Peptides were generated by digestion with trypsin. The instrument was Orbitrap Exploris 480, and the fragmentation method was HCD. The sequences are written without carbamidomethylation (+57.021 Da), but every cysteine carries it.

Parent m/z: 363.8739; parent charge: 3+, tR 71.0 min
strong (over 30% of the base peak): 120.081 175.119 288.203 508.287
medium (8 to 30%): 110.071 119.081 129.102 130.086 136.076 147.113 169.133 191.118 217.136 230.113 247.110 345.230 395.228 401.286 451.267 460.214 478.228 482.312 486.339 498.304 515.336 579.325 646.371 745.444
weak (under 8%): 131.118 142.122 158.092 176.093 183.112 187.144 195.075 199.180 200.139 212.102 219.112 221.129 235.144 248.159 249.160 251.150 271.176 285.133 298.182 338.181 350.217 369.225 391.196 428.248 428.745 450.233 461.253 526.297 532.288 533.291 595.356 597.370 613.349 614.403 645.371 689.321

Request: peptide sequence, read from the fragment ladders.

The precursor, m/z 363.8739 with charge state 3+, has neutral mass 1088.600 Da.

The y ions, taken from the C-terminus, build up from water plus a proton (19.018):
y1 175.119: +156.101 = R
y2 288.203: +113.084 = L/I
y3 401.286: +113.083 = L/I
y4 515.336: +114.050 = N
Remaining mass between the last y ion and MH+: 574.27 = unidentified residues

b series read N-terminus first; origin at a proton (1.007):
b? 391.196: +390.189 = unidentified residues
b? 478.228: +87.032 = S
b? 689.321: +211.093 = a gap consistent with N + P
(MH+ - H2O) less the final b ion: 382.28 = unidentified residues

b 478.228 plus y 515.336 differs from the neutral mass plus two protons by 97.05 = P

These singly charged ions give only part of the sequence: [390.189]SPNLLR. Leu and Ile weigh the same, so both are written L.

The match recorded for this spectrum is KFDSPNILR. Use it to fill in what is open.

Gap 390.189 -> KFD (390.190)
Total: 1088.598 Da calculated, 1088.600 Da from the precursor.

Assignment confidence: firm, 99%
Labelled peaks:
- Imm-F, 120.081
- y1-NH3, 158.092
- y1, 175.119
- y2-NH3, 271.176
- y2, 288.203
- y5-NH3 2+, 298.182
- y6 2+, 350.217
- b3, 391.196
- y3, 401.286
- a4, 450.233
- b4-H2O, 460.214
- b4, 478.228
- y4-NH3, 498.304
- y4, 515.336
- y5-NH3, 595.356
- b6, 689.321